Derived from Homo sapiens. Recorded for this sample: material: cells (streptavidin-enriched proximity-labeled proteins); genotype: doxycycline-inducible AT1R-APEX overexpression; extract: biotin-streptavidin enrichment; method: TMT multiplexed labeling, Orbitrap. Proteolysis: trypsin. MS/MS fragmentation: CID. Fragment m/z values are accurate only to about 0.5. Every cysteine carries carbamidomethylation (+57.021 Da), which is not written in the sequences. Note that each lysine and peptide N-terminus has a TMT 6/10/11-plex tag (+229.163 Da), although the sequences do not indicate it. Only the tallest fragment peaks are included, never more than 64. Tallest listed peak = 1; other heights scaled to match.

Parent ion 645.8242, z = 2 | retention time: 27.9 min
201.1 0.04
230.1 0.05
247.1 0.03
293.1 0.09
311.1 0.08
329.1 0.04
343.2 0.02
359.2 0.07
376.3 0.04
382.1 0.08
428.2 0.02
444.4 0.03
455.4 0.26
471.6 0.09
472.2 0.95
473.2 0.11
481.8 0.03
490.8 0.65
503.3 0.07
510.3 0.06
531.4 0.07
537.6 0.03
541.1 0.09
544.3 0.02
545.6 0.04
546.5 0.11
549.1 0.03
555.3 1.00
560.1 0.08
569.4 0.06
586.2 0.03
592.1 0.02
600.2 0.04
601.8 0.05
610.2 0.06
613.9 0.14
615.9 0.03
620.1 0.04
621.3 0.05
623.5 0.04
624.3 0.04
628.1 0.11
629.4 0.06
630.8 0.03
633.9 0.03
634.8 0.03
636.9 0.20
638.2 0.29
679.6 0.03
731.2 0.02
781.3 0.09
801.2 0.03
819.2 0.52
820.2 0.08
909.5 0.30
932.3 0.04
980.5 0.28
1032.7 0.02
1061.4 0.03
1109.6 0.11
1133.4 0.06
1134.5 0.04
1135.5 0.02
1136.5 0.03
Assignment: ELPPDQAEY [confident]
Modifications: only the fixed ones | Theoretical neutral mass: 1289.6342 Da | Backbone bonds with an ion: 7 of 8 | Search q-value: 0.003 | Peptide ends: one end was not made by the enzyme | Residues the ladder does not order: P4-D5
Explained peaks: 311.1 y2; 382.1 y3; 510.3 y4; 819.2 y7; 932.3 y8; 359.2 b1; 472.2 b2; 569.4 b3; 781.3 b5; 909.5 b6; 980.5 b7; 1109.6 b8; 293.1 y2-H2O; 801.2 y7-H2O; 444.4 a2; 636.9 precursor-H2O 2+; 473.2 b2 isotope; 820.2 y7 isotope